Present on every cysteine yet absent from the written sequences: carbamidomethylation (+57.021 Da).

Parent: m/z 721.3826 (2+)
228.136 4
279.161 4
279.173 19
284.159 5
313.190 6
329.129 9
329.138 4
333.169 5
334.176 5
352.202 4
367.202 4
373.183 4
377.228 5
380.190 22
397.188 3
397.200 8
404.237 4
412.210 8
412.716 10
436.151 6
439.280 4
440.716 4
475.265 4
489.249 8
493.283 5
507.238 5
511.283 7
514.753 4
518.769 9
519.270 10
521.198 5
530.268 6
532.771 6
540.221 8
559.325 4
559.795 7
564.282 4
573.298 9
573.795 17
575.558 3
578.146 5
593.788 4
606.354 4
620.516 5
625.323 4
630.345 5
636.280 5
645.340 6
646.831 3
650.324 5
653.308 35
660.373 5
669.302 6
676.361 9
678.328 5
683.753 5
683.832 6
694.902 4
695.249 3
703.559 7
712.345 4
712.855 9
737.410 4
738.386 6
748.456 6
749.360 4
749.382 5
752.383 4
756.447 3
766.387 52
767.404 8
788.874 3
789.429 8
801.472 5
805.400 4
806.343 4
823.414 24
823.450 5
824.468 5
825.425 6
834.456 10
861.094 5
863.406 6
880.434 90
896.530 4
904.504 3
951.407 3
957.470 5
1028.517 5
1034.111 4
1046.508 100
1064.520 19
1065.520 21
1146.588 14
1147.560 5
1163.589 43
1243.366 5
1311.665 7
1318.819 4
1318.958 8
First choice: CPAPNLLGGPSVFI
Conf.: fairly confident, 95%
Modified residues: only the fixed ones
Formula: C66H104N16O18S
Intensity explained: 52%
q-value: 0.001
Precursor neutral mass: 1440.751 Da
What each peak is: 228.14 [int(NL)] | 279.17 [y2] | 284.16 [int(PSV)] | 329.13 [b3] | 334.18 [int(SVF)] | 380.19 [int(PAPN)] | 540.22 [b5] | 636.28 [b6-NH3] | 653.31 [b6] | 676.36 [y7] | 749.36 [b7-NH3] | 766.39 [b7] | 805.40 [b8-H2O] | 823.41 [b8] | 863.41 [b9-NH3] | 880.43 [b9] | 1046.51 [b11-H2O] | 1064.52 [b11] | 1065.52 [b11 13C] | 1163.59 [b12]

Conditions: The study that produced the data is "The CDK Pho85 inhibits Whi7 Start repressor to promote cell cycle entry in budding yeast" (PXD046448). In terms of species, the sample is from Saccharomyces cerevisiae. Experimental condition: genotype: wild type. Peptides were produced with trypsin as the protease.